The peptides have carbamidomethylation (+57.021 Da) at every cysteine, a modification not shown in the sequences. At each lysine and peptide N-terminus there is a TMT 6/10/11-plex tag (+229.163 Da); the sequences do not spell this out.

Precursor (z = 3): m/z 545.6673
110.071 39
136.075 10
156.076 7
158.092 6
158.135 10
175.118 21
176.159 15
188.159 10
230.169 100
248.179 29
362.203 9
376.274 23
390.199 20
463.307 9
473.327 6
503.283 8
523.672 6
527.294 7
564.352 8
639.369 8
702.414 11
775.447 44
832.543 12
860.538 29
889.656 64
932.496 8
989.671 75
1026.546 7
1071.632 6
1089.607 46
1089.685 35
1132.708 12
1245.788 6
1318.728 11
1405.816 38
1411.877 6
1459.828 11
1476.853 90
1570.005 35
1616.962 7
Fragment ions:
y1 376.274
y2 463.307
y3 564.352
y5 775.447
y6 1132.708
y7 1245.788
b1 390.199
b2 503.283
b3 860.538
b5 1071.632
a1 362.203
a3 832.543
intact tag 230.169
Possible identities:
1. CIKPNTSK [confident, 99%]
Calculated mass: 1633.9794 Da; Precursor mass error: +0.4 ppm; Bonds covered: 6 of 7; Protein match: Myosin motor domain-containing protein (NEMVEDRAFT_v1g162148, A7RS51); Position in protein: 536-543; Measured neutral mass: 1633.980 Da; Residues the ladder does not order: P4-N5

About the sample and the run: organism=Nematostella vectensis. Conditions of this sample: material: decellularized mesoglea (extracellular matrix). The protease here was trypsin. For these measurements the instrument was Q Exactive.